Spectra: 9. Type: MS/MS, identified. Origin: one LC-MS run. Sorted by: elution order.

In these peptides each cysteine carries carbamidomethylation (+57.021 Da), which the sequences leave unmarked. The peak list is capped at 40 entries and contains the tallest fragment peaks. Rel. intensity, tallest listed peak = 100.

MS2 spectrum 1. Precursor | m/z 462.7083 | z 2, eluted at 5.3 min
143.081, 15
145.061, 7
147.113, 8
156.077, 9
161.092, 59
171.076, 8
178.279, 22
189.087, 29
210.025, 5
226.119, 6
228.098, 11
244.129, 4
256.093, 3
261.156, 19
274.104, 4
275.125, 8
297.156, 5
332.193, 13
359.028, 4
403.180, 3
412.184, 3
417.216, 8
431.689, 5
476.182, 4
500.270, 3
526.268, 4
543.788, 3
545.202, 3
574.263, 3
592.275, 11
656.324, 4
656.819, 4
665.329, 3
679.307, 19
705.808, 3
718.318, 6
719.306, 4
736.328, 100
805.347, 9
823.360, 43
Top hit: TSGSEMANK (prob. 99%)
Theoretical neutral mass: 923.4018 Da; Explained intensity: 75%; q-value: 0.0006
Ions assigned:
| m/z | ion |
|---|---|
| 147.113 | y1 |
| 261.156 | y2 |
| 332.193 | y3 |
| 592.275 | y5 |
| 679.307 | y6 |
| 736.328 | y7 |
| 823.360 | y8 |
| 412.184 | y8^2+ |
| 189.087 | b2 |
| 244.129 | y2-NH3 |
| 574.263 | y5-H2O |
| 718.318 | y7-H2O |
| 719.306 | y7-NH3 |
| 805.347 | y8-H2O |
| 403.180 | y8-H2O^2+ |
| 171.076 | b2-H2O |
| 228.098 | b3-H2O |
| 161.092 | a2 |
| 145.061 | int. SG |
| 256.093 | int. GSE-H2O |
| 274.104 | int. GSE |

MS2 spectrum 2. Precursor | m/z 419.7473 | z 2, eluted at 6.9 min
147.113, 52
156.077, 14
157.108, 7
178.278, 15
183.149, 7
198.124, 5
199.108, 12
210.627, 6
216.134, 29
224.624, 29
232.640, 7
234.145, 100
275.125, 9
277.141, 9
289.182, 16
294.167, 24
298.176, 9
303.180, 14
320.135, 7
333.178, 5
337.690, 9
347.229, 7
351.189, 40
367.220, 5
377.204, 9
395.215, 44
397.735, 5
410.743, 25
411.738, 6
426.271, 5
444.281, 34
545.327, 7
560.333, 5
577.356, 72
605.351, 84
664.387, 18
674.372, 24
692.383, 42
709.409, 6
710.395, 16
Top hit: RHTPLSK (prob. 99%)
Theoretical neutral mass: 837.4821 Da; Explained intensity: 76%; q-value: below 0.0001
Ions assigned:
| m/z | ion |
|---|---|
| 147.113 | y1 |
| 234.145 | y2 |
| 347.229 | y3 |
| 444.281 | y4 |
| 545.327 | y5 |
| 294.167 | b2 |
| 395.215 | b3 |
| 605.351 | b5 |
| 303.180 | b5^2+ |
| 692.383 | b6 |
| 216.134 | y2-H2O |
| 426.271 | y4-H2O |
| 277.141 | b2-NH3 |
| 377.204 | b3-H2O |
| 674.372 | b6-H2O |
| 337.690 | b6-H2O^2+ |
| 367.220 | a3 |
| 577.356 | a5 |
| 664.387 | a6 |
| 410.743 | prec-H2O^2+ |
| 199.108 | int. TP |
| 298.176 | int. PLS |

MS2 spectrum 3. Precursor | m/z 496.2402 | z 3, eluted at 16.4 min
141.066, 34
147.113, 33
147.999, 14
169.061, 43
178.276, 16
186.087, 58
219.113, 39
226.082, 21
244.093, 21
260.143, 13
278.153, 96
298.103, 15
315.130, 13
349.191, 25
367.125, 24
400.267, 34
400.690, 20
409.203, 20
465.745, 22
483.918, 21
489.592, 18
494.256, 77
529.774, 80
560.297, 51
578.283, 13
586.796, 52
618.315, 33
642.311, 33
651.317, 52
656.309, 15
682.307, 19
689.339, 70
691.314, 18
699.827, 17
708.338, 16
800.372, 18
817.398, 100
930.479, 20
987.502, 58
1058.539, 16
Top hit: ANENAGLQECPRK (prob. 99%)
Theoretical neutral mass: 1485.6994 Da; Explained intensity: 72%; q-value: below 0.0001
Ions assigned:
| m/z | ion |
|---|---|
| 147.113 | y1 |
| 400.267 | y3 |
| 560.297 | y4 |
| 689.339 | y5 |
| 817.398 | y6 |
| 409.203 | y6^2+ |
| 930.479 | y7 |
| 465.745 | y7^2+ |
| 987.502 | y8 |
| 494.256 | y8^2+ |
| 1058.539 | y9 |
| 529.774 | y9^2+ |
| 586.796 | y10^2+ |
| 651.317 | y11^2+ |
| 708.338 | y12^2+ |
| 186.087 | b2 |
| 315.130 | b3 |
| 800.372 | y6-NH3 |
| 400.690 | y6-NH3^2+ |
| 578.283 | y10-NH3^2+ |
| 642.311 | y11-H2O^2+ |
| 699.827 | y12-NH3^2+ |
| 169.061 | b2-NH3 |
| 298.103 | b3-NH3 |
| 226.082 | int. NE-H2O |
| 244.093 | int. NE |

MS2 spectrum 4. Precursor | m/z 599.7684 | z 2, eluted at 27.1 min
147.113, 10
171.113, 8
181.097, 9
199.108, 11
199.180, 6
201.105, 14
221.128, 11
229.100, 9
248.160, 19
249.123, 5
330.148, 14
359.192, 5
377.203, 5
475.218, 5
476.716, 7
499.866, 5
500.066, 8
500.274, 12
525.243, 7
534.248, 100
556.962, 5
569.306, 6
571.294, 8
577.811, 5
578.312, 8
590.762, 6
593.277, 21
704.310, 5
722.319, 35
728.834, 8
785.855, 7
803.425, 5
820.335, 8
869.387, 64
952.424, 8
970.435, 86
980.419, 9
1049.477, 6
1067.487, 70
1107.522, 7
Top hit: MPTFESEETK (prob. 99%)
Theoretical neutral mass: 1197.5224 Da; Explained intensity: 84%; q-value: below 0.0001
Ions assigned:
| m/z | ion |
|---|---|
| 147.113 | y1 |
| 248.160 | y2 |
| 377.203 | y3 |
| 593.277 | y5 |
| 722.319 | y6 |
| 869.387 | y7 |
| 970.435 | y8 |
| 1067.487 | y9 |
| 534.248 | y9^2+ |
| 229.100 | b2 |
| 330.148 | b3 |
| 359.192 | y3-H2O |
| 704.310 | y6-H2O |
| 952.424 | y8-H2O |
| 476.716 | y8-H2O^2+ |
| 1049.477 | y9-H2O |
| 525.243 | y9-H2O^2+ |
| 201.105 | a2 |
| 590.762 | prec-H2O^2+ |
| 171.113 | int. PT-CO |
| 181.097 | int. PT-H2O |
| 199.108 | int. PT |
| 221.128 | int. TF-CO |
| 249.123 | int. TF |
| 475.218 | int. PTFE |

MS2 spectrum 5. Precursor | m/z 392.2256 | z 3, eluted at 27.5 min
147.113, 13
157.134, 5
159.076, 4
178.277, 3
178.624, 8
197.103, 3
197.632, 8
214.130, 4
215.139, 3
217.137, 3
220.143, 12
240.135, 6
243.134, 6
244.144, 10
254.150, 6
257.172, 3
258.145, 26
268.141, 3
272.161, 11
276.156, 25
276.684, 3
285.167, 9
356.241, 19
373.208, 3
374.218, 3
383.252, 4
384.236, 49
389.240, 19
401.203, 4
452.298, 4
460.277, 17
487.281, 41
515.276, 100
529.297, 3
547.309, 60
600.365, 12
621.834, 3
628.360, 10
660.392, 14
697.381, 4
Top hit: GRAVMISAIEK (prob. 99%)
Theoretical neutral mass: 1173.6540 Da; Explained intensity: 86%; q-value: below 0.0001
Ions assigned:
| m/z | ion |
|---|---|
| 147.113 | y1 |
| 276.156 | y2 |
| 389.240 | y3 |
| 460.277 | y4 |
| 547.309 | y5 |
| 660.392 | y6 |
| 214.130 | b2 |
| 285.167 | b3 |
| 384.236 | b4 |
| 515.276 | b5 |
| 258.145 | b5^2+ |
| 628.360 | b6 |
| 529.297 | y5-H2O |
| 197.103 | b2-NH3 |
| 268.141 | b3-NH3 |
| 697.381 | b7-H2O |
| 257.172 | a3 |
| 356.241 | a4 |
| 487.281 | a5 |
| 600.365 | a6 |
| 159.076 | int. SA |
| 215.139 | int. IE-CO |
| 243.134 | int. IE |
| 254.150 | int. ISA-H2O |
| 272.161 | int. ISA |
| 401.203 | int. SAIE |

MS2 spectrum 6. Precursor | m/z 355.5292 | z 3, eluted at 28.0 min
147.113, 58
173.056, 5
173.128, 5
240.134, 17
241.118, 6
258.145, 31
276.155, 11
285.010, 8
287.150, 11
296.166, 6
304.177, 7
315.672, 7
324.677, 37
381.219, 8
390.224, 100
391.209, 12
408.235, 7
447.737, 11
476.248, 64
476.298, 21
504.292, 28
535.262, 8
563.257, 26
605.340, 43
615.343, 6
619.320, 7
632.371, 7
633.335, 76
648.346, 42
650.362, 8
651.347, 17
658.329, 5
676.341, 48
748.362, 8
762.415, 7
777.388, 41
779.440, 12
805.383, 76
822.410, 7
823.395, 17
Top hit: IGDFRSLEK (prob. 99%)
Theoretical neutral mass: 1063.5662 Da; Explained intensity: 50%; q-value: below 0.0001
Ions assigned:
| m/z | ion |
|---|---|
| 147.113 | y1 |
| 276.155 | y2 |
| 632.371 | y5 |
| 779.440 | y6 |
| 390.224 | y6^2+ |
| 447.737 | y7^2+ |
| 476.248 | y8^2+ |
| 676.341 | b6 |
| 615.343 | y5-NH3 |
| 762.415 | y6-NH3 |
| 381.219 | y6-H2O^2+ |
| 658.329 | b6-H2O |
| 258.145 | a3 |
| 648.346 | a6 |
| 173.056 | int. GD |
| 304.177 | int. FR |
| 391.209 | int. FRS |
| 504.292 | int. FRSL |

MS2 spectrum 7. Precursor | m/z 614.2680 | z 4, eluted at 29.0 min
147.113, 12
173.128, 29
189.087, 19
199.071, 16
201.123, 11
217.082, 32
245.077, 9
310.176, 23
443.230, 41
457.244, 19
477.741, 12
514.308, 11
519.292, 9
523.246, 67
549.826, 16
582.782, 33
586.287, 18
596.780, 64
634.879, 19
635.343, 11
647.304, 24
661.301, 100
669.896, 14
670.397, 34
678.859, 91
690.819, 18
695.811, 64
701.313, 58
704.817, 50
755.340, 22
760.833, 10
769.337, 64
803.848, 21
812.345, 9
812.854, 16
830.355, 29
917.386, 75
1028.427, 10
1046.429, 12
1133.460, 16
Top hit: LRTNREDCFESESEDEFYK (prob. 99%)
Theoretical neutral mass: 2453.0441 Da; Explained intensity: 70%; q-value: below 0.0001
Ions assigned:
| m/z | ion |
|---|---|
| 147.113 | y1 |
| 310.176 | y2 |
| 457.244 | y3 |
| 586.287 | y4 |
| 701.313 | y5 |
| 830.355 | y6 |
| 917.386 | y7 |
| 1046.429 | y8 |
| 1133.460 | y9 |
| 443.230 | b7^2+ |
| 523.246 | b8^2+ |
| 596.780 | b9^2+ |
| 661.301 | b10^2+ |
| 704.817 | b11^2+ |
| 769.337 | b12^2+ |
| 812.854 | b13^2+ |
| 812.345 | y6-H2O |
| 1028.427 | y8-H2O |
| 695.811 | b11-H2O^2+ |
| 803.848 | b13-H2O^2+ |
| 189.087 | int. ES-CO |
| 199.071 | int. ES-H2O |
| 217.082 | int. ES |
| 245.077 | int. ED |

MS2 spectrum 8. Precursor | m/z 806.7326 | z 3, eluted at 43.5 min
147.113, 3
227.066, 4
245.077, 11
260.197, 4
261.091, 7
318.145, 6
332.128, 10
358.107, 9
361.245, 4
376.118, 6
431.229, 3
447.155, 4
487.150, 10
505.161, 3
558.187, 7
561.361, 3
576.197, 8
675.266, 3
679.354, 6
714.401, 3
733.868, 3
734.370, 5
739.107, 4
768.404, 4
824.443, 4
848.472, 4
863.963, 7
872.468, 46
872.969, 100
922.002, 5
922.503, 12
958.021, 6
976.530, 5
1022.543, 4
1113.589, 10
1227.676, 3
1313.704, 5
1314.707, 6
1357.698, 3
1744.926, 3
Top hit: EDMEAVPGYLSLHQSAESLTLK (prob. 99%)
Theoretical neutral mass: 2417.1784 Da; Explained intensity: 55%; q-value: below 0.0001
Ions assigned:
| m/z | ion |
|---|---|
| 147.113 | y1 |
| 260.197 | y2 |
| 361.245 | y3 |
| 561.361 | y5 |
| 848.472 | y8 |
| 976.530 | y9 |
| 1113.589 | y10 |
| 1313.704 | y12 |
| 872.468 | y16^2+ |
| 922.002 | y17^2+ |
| 245.077 | b2 |
| 376.118 | b3 |
| 505.161 | b4 |
| 576.197 | b5 |
| 675.266 | b6 |
| 863.963 | y16-NH3^2+ |
| 227.066 | b2-H2O |
| 358.107 | b3-H2O |
| 487.150 | b4-H2O |
| 558.187 | b5-H2O |
| 261.091 | int. ME |
| 318.145 | int. PGY |
| 332.128 | int. MEA |
| 431.229 | int. PGYL |
| 447.155 | int. DMEA |
| 1314.707 | y12 isotope |

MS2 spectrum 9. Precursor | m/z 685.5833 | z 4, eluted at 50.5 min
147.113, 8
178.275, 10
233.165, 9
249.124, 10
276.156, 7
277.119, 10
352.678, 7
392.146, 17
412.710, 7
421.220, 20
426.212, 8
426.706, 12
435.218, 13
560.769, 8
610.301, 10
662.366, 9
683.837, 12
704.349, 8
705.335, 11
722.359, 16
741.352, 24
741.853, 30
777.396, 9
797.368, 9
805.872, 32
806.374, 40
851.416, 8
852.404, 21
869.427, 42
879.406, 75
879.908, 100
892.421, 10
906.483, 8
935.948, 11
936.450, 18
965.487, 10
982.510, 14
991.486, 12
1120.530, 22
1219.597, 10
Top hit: QQHITNFLFEDFVEVDDRMVEK (prob. 99%)
Theoretical neutral mass: 2738.3010 Da; Explained intensity: 91%; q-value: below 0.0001
Ions assigned:
| m/z | ion |
|---|---|
| 147.113 | y1 |
| 276.156 | y2 |
| 662.366 | y5 |
| 777.396 | y6 |
| 892.421 | y7 |
| 991.486 | y8 |
| 1120.530 | y9 |
| 560.769 | y9^2+ |
| 1219.597 | y10 |
| 610.301 | y10^2+ |
| 683.837 | y11^2+ |
| 741.352 | y12^2+ |
| 805.872 | y13^2+ |
| 879.406 | y14^2+ |
| 935.948 | y15^2+ |
| 722.359 | b6 |
| 869.427 | b7 |
| 435.218 | b7^2+ |
| 982.510 | b8 |
| 704.349 | b6-H2O |
| 705.335 | b6-NH3 |
| 352.678 | b6-H2O^2+ |
| 851.416 | b7-H2O |
| 852.404 | b7-NH3 |
| 426.212 | b7-H2O^2+ |
| 426.706 | b7-NH3^2+ |
| 965.487 | b8-NH3 |
| 249.124 | int. FE-CO |
| 277.119 | int. FE |
| 392.146 | int. FED |
| 741.853 | y12^2+ isotope |
| 806.374 | y13^2+ isotope |
| 879.908 | y14^2+ isotope |
| 936.450 | y15^2+ isotope |

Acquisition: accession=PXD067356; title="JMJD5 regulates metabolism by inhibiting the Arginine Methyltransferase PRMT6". The study's record names Homo sapiens and Mus musculus. Recorded for this sample: genotype: JMJD5 catalytically dead mutant. Protein digestion was performed with trypsin. MS instrument: Orbitrap Fusion Lumos | fragmentation: HCD.